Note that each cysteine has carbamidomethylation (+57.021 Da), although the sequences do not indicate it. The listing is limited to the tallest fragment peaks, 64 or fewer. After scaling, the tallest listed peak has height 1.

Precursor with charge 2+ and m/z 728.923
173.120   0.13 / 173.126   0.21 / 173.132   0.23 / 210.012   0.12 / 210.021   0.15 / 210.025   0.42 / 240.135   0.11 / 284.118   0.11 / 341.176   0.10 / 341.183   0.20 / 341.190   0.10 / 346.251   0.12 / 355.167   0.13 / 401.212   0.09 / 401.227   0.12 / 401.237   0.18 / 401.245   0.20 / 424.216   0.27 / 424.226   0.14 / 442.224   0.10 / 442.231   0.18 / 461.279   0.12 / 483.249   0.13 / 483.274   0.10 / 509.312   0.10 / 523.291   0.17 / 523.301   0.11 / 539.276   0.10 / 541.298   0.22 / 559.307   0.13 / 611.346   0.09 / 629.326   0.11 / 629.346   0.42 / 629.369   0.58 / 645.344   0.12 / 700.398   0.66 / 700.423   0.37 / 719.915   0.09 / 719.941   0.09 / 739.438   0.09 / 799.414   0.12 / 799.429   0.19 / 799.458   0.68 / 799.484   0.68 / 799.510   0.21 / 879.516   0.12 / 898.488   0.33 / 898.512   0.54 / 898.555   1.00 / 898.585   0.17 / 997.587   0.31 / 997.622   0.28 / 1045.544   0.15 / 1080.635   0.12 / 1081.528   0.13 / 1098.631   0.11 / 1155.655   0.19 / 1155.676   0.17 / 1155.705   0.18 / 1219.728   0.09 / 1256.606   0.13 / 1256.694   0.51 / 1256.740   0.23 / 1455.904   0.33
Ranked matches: {"SLTGTVVVAPADAKK": "99%"}
Mods: none | Bonds covered: 10 of 14 | Protein: Large ribosomal subunit protein bL35 (rpmI, A0A2U8NVB1)
Labelled peaks: 799.458 -> y(8) | 700.398 -> y(7) | 629.369 -> y(6) | 997.587 -> y(10) | 1256.740 -> y(13) | 541.298 -> b(6)-H2O | 173.126 -> a(2) | 341.183 -> b(4)-H2O | 442.231 -> b(5)-H2O | 1155.676 -> y(12) | 559.307 -> b(6) | 461.279 -> y(4) | 1080.635 -> y(11)-H2O | 346.251 -> y(3) | 240.135 -> internal APA | 1098.631 -> y(11) | 611.346 -> y(6)-H2O | 739.438 -> b(8)-H2O | 719.915 -> prec-H2O++

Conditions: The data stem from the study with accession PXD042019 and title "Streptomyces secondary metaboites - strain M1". Source species: Streptomyces globisporus. Recorded for this sample: strain: M1 (rhizosphere isolate); material: mycelium (intracellular proteins); time: 3 days; extract: tryptic/Lys-C peptides of TCA-precipitated protein. Digestion: trypsin. For these measurements the instrument was TripleTOF 5600.